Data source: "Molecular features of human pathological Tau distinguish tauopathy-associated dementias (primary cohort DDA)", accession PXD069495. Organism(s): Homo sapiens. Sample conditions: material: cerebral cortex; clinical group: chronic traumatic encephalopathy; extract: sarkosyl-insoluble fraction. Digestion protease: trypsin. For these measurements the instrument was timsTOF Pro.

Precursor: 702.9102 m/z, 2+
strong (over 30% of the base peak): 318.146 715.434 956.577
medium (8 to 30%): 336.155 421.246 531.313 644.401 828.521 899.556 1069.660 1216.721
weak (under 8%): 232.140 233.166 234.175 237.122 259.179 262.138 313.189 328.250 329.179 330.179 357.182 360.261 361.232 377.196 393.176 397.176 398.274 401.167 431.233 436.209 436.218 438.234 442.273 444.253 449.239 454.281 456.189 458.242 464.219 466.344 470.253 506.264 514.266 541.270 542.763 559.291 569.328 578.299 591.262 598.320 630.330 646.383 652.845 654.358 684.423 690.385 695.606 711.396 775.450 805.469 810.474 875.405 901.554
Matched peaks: y5 (531.313); y6 +I (644.401); y7 +A (715.434); y8 +I (828.521); y9 +A (899.556); y10 +G (956.577); y11 +I (1069.660); y12 +F (1216.721); b3 +TSF (336.155); b4 +I (449.239); b5 +G (506.264); b7 +AI (690.385); b3-H2O (318.146); b4-H2O (431.233); b6-H2O (559.291); a4 (421.246); GAIA internal (313.189)
Top hit: TSFIGAIAIGDLVK
P(correct): 0.99
Mods: none; Theoretical neutral mass: 1403.8024 Da; Mass error: +2.4 ppm; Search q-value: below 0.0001; From protein: T-complex protein 1 subunit beta (CCT2, P78371); Position in protein: 27-40; Taxon: Homo sapiens; Observed mass: 1403.806 Da